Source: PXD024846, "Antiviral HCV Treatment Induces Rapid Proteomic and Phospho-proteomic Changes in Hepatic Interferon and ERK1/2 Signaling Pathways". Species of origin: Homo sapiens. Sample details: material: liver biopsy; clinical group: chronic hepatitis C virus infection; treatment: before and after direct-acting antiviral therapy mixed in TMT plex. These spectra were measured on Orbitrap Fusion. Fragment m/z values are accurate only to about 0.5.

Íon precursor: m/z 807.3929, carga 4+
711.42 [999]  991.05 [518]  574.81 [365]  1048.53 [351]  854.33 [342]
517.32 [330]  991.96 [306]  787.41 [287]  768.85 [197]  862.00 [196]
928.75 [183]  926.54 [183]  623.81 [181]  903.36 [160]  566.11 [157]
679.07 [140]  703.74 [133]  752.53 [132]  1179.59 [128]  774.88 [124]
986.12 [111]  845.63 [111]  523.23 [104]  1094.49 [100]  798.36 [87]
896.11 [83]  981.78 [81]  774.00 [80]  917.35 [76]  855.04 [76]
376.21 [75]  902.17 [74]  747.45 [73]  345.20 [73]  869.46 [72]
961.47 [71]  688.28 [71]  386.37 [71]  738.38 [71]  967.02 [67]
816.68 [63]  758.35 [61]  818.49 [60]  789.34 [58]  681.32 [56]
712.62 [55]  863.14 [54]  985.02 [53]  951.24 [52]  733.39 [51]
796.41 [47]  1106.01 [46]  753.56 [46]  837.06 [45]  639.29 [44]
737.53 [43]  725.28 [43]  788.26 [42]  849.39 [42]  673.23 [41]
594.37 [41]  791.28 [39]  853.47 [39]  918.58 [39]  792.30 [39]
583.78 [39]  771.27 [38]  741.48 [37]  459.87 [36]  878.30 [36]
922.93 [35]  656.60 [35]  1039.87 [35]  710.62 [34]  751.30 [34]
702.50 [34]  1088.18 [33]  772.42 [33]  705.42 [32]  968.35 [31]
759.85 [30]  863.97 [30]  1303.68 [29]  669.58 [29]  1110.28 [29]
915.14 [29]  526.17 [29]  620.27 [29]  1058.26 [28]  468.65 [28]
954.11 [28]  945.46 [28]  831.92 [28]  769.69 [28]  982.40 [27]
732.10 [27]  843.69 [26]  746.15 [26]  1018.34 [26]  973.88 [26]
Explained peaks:
345.20 → b1
376.21 → y1
459.87 → b4-H3PO4^2+
517.32 → b5-H3PO4^2+
523.23 → y2
566.11 → b5^2+
574.81 → b6-H3PO4^2+
594.37 → y3
623.81 → b6^2+
639.29 → b7-H3PO4^2+
681.32 → y4
703.74 → b8-H3PO4^2+
711.42 → y12^2+
747.45 → b9-H3PO4^2+
752.53 → y5
753.56 → y5 13C
768.85 → y13^2+
845.63 → b10^2+ or b20-H3PO4^3+
854.33 → b11-H3PO4^2+
862.00 → y15^2+
903.36 → b11^2+
926.54 → y16^2+
991.05 → y17^2+
1048.53 → y18^2+
1094.49 → y9
1179.59 → y20^2+
1303.68 → b21-H3PO4^2+
Assignment: (+229.16)-DK(+229.16)S(+79.97)FDDEESVDGNRPSSAASAFK(+229.16)
Confidence: 99%
Other candidates: none found
Mods: a TMT 6/10/11-plex tag on the N-terminus, a TMT 6/10/11-plex tag on K2, phosphorylation on S3 and a TMT 6/10/11-plex tag on K23
Molecular formula: C126[13C]12H216N32[15N]3O51P
Calculated monoisotopic mass: 3225.5436 Da
Mass error: -0.3 ppm
Explained intensity: 55%
Protein's organism: Homo sapiens